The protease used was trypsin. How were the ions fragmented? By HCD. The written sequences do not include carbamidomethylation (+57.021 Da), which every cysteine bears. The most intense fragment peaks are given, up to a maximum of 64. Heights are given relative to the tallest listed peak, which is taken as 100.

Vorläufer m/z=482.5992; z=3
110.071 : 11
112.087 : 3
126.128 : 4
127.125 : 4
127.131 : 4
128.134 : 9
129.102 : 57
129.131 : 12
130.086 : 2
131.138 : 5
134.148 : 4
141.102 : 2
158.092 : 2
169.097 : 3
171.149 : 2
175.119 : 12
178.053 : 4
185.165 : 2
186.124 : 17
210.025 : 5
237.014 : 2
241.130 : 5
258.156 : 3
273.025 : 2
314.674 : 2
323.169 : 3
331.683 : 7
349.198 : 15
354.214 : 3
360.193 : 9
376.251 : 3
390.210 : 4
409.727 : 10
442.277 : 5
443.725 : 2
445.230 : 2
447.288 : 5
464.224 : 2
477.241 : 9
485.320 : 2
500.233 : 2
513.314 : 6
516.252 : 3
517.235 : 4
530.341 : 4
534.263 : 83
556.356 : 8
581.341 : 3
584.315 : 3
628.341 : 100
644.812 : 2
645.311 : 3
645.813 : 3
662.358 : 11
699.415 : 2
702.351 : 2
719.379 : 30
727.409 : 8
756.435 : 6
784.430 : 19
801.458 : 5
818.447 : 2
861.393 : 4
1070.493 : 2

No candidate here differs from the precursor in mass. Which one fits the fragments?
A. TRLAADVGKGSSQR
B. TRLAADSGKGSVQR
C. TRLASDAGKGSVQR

Final answer: A, TRLAADVGKGSSQR.

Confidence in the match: 99%
Marked peaks:
175.119 → y1
390.210 → y3
477.241 → y4
534.263 → y5
662.358 → y6
331.683 → y6++
719.379 → y7
360.193 → y7++
818.447 → y8
409.727 → y8++
258.156 → b2
186.124 → b3++
442.277 → b4
513.314 → b5
628.341 → b6
314.674 → b6++
727.409 → b7
784.430 → b8
158.092 → y1-NH3
516.252 → y5-H2O
517.235 → y5-NH3
323.169 → y6-NH3++
702.351 → y7-NH3
241.130 → b2-NH3
354.214 → b3-NH3
485.320 → a5
699.415 → a7
756.435 → a8
112.087 → imm(R-NH3)